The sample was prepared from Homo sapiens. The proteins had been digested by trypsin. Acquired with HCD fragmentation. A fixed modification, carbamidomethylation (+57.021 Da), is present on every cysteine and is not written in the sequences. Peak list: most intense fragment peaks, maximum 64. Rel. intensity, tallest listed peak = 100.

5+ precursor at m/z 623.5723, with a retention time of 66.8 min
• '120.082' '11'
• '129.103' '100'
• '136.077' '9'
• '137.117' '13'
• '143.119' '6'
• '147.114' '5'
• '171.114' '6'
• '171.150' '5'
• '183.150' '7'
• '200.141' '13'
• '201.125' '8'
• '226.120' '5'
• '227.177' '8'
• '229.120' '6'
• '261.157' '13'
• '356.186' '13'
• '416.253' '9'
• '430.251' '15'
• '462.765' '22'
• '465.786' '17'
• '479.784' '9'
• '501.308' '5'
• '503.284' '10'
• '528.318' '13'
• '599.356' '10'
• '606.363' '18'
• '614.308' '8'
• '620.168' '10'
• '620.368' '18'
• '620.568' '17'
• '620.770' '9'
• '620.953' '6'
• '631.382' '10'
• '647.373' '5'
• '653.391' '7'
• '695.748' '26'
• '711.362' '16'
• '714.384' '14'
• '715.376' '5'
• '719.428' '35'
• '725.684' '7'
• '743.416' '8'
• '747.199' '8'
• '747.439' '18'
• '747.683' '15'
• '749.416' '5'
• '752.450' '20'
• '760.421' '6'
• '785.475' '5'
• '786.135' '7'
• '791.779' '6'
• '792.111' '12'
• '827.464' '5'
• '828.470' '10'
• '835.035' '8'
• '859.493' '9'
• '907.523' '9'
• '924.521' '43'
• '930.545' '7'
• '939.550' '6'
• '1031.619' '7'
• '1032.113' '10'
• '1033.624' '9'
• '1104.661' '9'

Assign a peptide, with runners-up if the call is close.
KSSSLKEVVAGAPRPGLLSLAKPLDAPAVNK
Posterior probability: 99%

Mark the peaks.
129.103 (y1-H2O); 143.119 (internal-VA-CO); 147.114 (y1); 171.114 (internal-VA); 200.141 (internal-AK); 201.125 (internal-SL); 226.120 (internal-GAP); 227.177 (internal-LL); 229.120 (internal-EV); 261.157 (y2); 416.253 (internal-SSLK); 430.251 (b8^2+); 462.765 (y9^2+); 479.784 (b9^2+); 503.284 (b5); 528.318 (y5); 599.356 (y6); 620.168 (precursor-NH3^5+); 620.368 (precursor-NH3^5+ M+1); 620.568 (precursor-NH3^5+ M+2); 620.770 (precursor-NH3^5+ M+3); 631.382 (b6); 695.748 (y21^3+); 714.384 (y7); 719.428 (y22^3+); 752.450 (y23^3+); 760.421 (b7); 785.475 (y24^3+); 827.464 (y8); 859.493 (b8); 924.521 (y9); 939.550 (b19^2+); 1031.619 (b21^2+); 1032.113 (b21^2+ M+1)

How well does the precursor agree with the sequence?
Since the calculated m/z is 623.5667, the error works out to +8.9 ppm.

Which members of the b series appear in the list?
b5, b6, b7, b8, b9, b19 and b21.

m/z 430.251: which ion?
The ion at m/z 430.251 is b8^2+, corresponding to the first 8 residues (KSSSLKEV), charge 2+.